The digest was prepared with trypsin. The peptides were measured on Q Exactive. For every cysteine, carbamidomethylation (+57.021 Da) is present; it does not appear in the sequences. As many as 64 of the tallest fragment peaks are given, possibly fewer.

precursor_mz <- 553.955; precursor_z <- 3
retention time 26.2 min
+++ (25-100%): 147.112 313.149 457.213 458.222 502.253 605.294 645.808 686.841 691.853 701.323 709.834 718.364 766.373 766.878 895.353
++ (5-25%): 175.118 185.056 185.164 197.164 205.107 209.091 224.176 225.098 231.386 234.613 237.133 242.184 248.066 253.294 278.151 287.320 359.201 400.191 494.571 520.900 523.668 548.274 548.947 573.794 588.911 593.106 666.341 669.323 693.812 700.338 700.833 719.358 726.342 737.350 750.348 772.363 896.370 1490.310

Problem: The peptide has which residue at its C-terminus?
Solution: K = lysine.

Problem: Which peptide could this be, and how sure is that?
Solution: KLQGTEPRPSSSNMK - 99%

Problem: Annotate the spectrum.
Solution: 147.112: y1; 224.176: b2-H2O; 242.184: b2; 278.151: y2; 502.253: y9++; 548.274: parent-NH3+++; 645.808: y12++; 691.853: b13++; 700.833: y13-H2O++; 701.323: y13-NH3++; 709.834: y13++; 750.348: y7; 766.373: y14++; 766.878: y14++ isotope

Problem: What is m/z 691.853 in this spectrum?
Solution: Identity of m/z 691.853: b13++ - the first 13 residues (KLQGTEPRPSSSN), charge 2+.

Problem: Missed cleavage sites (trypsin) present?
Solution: 1 found, after K1.

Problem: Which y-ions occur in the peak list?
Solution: y1, y2, y7, y9, y12, y13 and y14.

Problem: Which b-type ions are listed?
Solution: b2 and b13.